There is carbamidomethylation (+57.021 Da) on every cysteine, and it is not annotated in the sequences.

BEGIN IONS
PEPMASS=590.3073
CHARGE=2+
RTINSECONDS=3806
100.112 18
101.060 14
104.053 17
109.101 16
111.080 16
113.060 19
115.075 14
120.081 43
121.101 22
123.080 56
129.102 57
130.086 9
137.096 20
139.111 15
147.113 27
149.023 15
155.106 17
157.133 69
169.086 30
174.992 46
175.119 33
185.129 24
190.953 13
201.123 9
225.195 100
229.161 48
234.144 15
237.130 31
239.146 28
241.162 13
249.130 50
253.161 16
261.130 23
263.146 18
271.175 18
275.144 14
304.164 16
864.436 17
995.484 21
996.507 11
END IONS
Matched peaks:
147.113 y1 +K
234.144 y2 +S
304.164 y5++ +LEM
864.436 y7 +EK
995.484 y8 +M
185.129 b2 +AI
129.102 y1-H2O
130.086 y1-NH3
157.133 a2
104.053 immonium M
ID: AIMEKLEMSK
Estimated probability: 99%
PTMs: none | Calculated monoisotopic mass: 1178.6039 Da | Precursor mass error: -3.3 ppm | Matched intensity: 26% | Protein match: Plasma protease C1 inhibitor (SERPING1, P05155)

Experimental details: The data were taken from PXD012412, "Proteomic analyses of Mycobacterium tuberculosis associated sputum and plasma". Species in the dataset: Mycobacterium tuberculosis and Homo sapiens. The digestion used trypsin. Fragmentation by HCD; spectra measured on Q Exactive.